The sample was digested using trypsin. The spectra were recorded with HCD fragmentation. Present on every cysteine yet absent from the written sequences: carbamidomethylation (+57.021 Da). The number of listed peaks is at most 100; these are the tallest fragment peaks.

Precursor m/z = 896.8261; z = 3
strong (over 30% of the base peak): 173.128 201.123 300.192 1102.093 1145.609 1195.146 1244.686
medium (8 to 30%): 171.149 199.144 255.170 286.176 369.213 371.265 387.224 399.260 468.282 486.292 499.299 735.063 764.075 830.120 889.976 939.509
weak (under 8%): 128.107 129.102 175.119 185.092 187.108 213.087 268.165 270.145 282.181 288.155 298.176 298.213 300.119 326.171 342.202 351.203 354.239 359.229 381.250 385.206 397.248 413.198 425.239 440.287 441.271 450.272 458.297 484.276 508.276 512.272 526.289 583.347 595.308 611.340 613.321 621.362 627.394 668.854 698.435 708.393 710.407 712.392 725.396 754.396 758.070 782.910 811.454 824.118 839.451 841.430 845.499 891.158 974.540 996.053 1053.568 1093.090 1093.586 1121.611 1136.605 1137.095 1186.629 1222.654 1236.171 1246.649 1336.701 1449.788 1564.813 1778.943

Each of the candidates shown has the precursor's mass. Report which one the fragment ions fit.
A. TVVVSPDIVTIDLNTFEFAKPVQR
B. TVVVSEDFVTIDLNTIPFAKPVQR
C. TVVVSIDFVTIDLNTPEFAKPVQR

TVVVSPDIVTIDLNTFEFAKPVQR, choice A. Count of matched b and y ions: 30 for A, 13 for B and 14 for C.

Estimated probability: 99%
Peaks accounted for:
internal-VV-CO	171.149
a2	173.128
y1	175.119
internal-SP	185.092
internal-VS	187.108
internal-VV	199.144
b2	201.123
internal-PD	213.087
internal-VVS-H2O	268.165
b3-H2O	282.181
internal-VVS	286.176
internal-VVV	298.213
internal-SPD	300.119
b3	300.192
internal-PDI	326.171
internal-IDL	342.202
a4	371.265
b4-H2O	381.250
b4	399.260
internal-PDIV	425.239
a5	458.297
b5-H2O	468.282
b5	486.292
y4	499.299
internal-PDIVT	526.289
b6	583.347
y5	627.394
y11(2+)	668.854
y6	698.435
y12(2+)	725.396
y13(2+)	782.910
b8	811.454
y22(3+)	830.120
y14(2+)	839.451
y7	845.499
y15(2+)	889.976
precursor-NH3(3+)	891.158
y16(2+)	939.509
y8	974.540
y17(2+)	996.053
y18(2+)	1053.568
y19-H2O(2+)	1093.090
y19-NH3(2+)	1093.586
y19(2+)	1102.093
y9	1121.611
y20-H2O(2+)	1136.605
y20-NH3(2+)	1137.095
y20(2+)	1145.609
y21-NH3(2+)	1186.629
y21(2+)	1195.146
y10	1222.654
y22-NH3(2+)	1236.171
y22(2+)	1244.686
y11	1336.701
y12	1449.788
y13	1564.813
y15	1778.943